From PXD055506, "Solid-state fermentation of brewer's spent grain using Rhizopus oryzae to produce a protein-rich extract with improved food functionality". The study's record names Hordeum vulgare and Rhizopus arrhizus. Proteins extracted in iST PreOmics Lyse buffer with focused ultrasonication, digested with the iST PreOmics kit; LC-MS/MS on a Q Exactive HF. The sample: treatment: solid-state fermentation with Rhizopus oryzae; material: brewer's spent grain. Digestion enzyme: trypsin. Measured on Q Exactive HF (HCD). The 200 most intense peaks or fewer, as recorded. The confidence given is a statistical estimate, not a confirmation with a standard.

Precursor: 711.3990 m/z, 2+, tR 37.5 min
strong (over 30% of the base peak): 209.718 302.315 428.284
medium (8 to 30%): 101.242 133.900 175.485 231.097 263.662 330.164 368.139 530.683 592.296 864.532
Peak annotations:
| m/z | ion |
|---|---|
| 428.284 | y4 |
| 864.532 | y8 |
| 231.097 | b2 +TE |
| 330.164 | b3 +V |
Putative IDs: {"TEVEVPEPIPALK": "fairly high, 90%"}
Molecular formula: C65H108N14O21
Calculated mass: 1420.7813 Da
Precursor error: +1.5 ppm
Share of listed intensity explained: 28%
Backbone bonds with an ion: 4 of 12
Measured neutral mass: 1420.783 Da
Order taken from the database: T1-E2, E4-V5, P6-I9, P10-K13